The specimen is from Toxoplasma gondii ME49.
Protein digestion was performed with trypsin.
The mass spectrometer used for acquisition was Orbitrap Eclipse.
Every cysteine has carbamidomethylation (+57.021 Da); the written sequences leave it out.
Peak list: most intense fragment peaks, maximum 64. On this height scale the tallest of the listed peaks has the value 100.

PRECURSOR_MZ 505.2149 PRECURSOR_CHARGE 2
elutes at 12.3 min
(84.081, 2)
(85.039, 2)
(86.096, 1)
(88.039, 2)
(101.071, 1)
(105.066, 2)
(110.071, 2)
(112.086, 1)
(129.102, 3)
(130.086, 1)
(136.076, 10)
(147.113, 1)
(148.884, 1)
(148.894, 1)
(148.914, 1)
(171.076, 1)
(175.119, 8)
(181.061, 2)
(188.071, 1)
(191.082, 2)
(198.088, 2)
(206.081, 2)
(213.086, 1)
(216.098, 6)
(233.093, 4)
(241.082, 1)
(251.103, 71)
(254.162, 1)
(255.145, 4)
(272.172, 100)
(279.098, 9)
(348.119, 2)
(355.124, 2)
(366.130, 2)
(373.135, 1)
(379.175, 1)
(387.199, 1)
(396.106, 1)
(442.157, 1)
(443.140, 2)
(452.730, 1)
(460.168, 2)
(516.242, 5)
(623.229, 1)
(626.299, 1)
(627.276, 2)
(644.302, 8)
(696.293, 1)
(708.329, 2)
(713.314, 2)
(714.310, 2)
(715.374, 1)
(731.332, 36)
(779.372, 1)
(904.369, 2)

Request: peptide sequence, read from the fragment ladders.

Precursor at m/z 505.2149 and 2+, hence neutral mass 1008.415 Da.

Reading the y ions from the C-terminus, with water plus a proton (19.018) as the start:
y1 175.119: +156.101 = R
y2 272.172: +97.053 = P
y3 387.199: +115.027 = D
y4 516.242: +129.043 = E
y5 644.302: +128.060 = Q
y6 731.332: +87.030 = S
Whole peptide (MH+) minus the last y ion: 278.09 = possibly D + Y, or F + M, or M + M(+15.99)

b series (read from the N-terminus; start 1.007, a proton):
b2 279.098: +278.091 = possibly D + Y, or F + M, or M + M(+15.99)
b3 366.130: +87.032 = S
b5 623.229: +257.099 = possibly A + W, or C(+57.02) + P, or E + Q
Spacing between the final b ion and MH+ minus water: 368.18 = an unread stretch

So far the sequence reads <278.091>SQEDPR, with masses in place of the unread parts.

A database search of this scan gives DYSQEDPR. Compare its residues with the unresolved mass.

The gap of 278.091 is DY, calculated 278.090.
The whole peptide comes to 1008.415 Da, against 1008.415 measured.

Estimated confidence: 99%
Assignments: y1 +R (175.119); y2 +P (272.172); y3 +D (387.199); y4 +E (516.242); y5 +Q (644.302); y6 +S (731.332); b2 +DY (279.098); b3 +S (366.130); b5 +QE (623.229); y2-H2O (254.162); y2-NH3 (255.145); y5-NH3 (627.276); y6-NH3 (714.310); b3-H2O (348.119); a1 (88.039); a2 (251.103); internal SQ-H2O (198.088); internal DP (213.086); internal SQ (216.098); internal QED-H2O (355.124); internal QED (373.135); internal SQED (460.168); immonium Q (101.071); immonium R-NH3 (112.086); immonium Y (136.076)